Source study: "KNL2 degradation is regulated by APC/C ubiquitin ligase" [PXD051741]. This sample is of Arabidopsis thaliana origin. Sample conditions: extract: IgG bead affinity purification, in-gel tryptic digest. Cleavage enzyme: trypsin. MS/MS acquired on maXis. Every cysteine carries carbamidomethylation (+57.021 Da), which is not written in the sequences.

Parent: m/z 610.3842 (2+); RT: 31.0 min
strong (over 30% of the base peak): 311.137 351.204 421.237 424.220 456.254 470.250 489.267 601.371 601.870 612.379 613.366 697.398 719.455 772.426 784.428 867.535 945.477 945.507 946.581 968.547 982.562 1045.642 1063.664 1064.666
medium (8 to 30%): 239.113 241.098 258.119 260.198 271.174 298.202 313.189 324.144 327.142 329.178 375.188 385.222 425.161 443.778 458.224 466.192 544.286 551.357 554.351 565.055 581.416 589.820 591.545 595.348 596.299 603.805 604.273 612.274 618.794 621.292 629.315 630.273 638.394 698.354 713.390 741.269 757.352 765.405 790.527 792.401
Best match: RPVGPLVVAGVR
P(correct): 90%
Chemical formula: C55H98N18O13
Calculated monoisotopic mass: 1218.7561 Da
Precursor mass error: -1.8 ppm
Intensity explained: 17%
Bonds covered: 5 of 11
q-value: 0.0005
Order not fixed by the main ion series: P2-V3, G4-V7, V8-G10
Fragment annotation: y9 = 867.535 | y11 = 1063.664 | b7 = 719.455 | b10 = 946.581 | b11 = 1045.642 | y4-NH3 = 385.222 | precursor-H2O++ = 601.371 | precursor-NH3++ = 601.870 | y11 M+1 = 1064.666